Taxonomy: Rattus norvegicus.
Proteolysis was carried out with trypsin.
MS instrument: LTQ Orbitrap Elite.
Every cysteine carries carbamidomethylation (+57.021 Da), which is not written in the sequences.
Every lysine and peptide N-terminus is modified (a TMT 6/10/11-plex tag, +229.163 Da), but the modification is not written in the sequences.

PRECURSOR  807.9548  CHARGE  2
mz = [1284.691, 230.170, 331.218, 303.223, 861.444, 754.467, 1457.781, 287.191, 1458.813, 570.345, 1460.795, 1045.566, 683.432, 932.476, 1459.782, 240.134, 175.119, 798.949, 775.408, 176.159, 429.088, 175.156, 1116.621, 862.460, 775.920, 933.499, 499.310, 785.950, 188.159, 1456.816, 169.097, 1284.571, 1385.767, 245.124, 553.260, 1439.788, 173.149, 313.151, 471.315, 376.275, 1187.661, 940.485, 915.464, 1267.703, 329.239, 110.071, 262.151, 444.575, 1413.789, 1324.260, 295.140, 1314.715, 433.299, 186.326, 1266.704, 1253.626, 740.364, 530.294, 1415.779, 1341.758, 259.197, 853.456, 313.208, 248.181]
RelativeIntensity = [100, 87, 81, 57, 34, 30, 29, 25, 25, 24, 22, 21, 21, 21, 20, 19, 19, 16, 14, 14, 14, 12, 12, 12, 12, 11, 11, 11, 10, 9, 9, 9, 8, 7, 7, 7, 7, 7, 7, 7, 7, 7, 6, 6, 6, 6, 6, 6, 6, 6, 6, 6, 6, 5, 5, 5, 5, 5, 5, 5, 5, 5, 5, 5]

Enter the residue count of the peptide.
The peptide has 14 residues.

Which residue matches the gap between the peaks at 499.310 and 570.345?
That is a gap of 71.035, so it matches alanine (A) (residue mass 71.037).

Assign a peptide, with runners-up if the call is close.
{"TPAALAPTNLSSSR": "99%"}

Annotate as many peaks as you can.
y13 1284.691, tag ion 230.170, b1 331.218, a1 303.223, y8 861.444, b6 754.467, b4 570.345, y10 1045.566, b5 683.432, y9 932.476, internal-PAA 240.134, y1 175.119, precursor-H2O 2+ 798.949, b3 499.310, internal-PA 169.097, y2-NH3 245.124, internal-PTN 313.151, a3 471.315, y2 262.151, internal-PTN-H2O 295.140

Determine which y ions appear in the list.
y1, y2, y8, y9, y10 and y13.

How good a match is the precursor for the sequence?
We calculate m/z 807.9543, so the error is +0.7 ppm.

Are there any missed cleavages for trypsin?
No.

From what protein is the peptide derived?
Serine/arginine repetitive matrix 2 (Srrm2, A0A8I6A2Y2), residues 2313 to 2326 (not unique: other genes encoding it, 1).